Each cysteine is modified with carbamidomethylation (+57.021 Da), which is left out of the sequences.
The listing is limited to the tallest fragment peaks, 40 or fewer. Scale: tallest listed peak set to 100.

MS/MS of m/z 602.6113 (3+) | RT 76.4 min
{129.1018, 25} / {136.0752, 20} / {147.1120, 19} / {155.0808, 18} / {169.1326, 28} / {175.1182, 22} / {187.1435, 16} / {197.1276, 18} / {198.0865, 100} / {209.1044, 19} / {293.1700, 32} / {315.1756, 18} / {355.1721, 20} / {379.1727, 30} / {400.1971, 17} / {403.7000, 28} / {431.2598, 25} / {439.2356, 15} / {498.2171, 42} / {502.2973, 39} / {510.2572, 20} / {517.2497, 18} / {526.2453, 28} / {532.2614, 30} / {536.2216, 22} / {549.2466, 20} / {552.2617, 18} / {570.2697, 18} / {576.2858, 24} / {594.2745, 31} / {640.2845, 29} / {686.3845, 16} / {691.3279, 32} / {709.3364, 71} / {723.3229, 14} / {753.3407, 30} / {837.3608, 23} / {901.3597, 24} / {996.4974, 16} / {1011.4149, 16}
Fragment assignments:
y_1: 175.1182
y_3: 379.1727
y_4: 526.2453
y_5: 640.2845
y_7: 901.3597
y_9++: 549.2466
b_3: 400.1971
b_6: 709.3364
b_6++: 355.1721
b_7++: 403.7000
b_9++: 510.2572
y_3-CH4SO: 315.1756
y_5-CH4SO: 576.2858
y_6-CH4SO: 723.3229
y_7-CH4SO: 837.3608
y_9-CH4SO++: 517.2497
b_6-H2O: 691.3279
Y immonium: 136.0752
Suggested sequence: VYHHTAPVNM[Oxidation]NFGM[Oxidation]R
Match probability: 99%
Other contenders: none close
Calculated monoisotopic mass: 1804.8137 Da | Error: -0.9 ppm | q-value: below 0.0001 | Observed mass: 1804.812 Da | Residues the ladder does not order: V1-H3, H4-A6, G13-M14

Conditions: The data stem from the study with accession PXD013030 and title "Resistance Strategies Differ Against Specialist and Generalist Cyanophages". Peptides were generated by digestion with trypsin. MS2 spectra: HCD, acquired on Q Exactive.